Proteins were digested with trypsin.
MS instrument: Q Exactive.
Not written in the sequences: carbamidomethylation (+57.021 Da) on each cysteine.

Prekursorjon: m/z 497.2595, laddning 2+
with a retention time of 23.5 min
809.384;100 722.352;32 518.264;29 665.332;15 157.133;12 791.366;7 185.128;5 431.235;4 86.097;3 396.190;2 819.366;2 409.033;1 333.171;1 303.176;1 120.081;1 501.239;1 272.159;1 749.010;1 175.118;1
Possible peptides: {"ALSGFSQQR": 0.99}
Chemical formula: C42H68N14O14
Theoretical neutral mass: 992.5039 Da
Precursor mass error: +0.5 ppm
Explained intensity: 95%
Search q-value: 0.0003
Neutral mass: 992.504 Da
Order taken from the database: A1-L2
Annotated peaks:
809.384;100 [y7] 722.352;32 [y6] 518.264;29 [y4] 665.332;15 [y5] 157.133;12 [a2] 791.366;7 [?] 185.128;5 [b2] 431.235;4 [y3] 86.097;3 [immonium L/I] 396.190;2 [y7-H2O++] 819.366;2 [?] 409.033;1 [?] 333.171;1 [y5++] 303.176;1 [y2] 120.081;1 [immonium F] 501.239;1 [y4-NH3] 272.159;1 [b3] 749.010;1 [?] 175.118;1 [y1]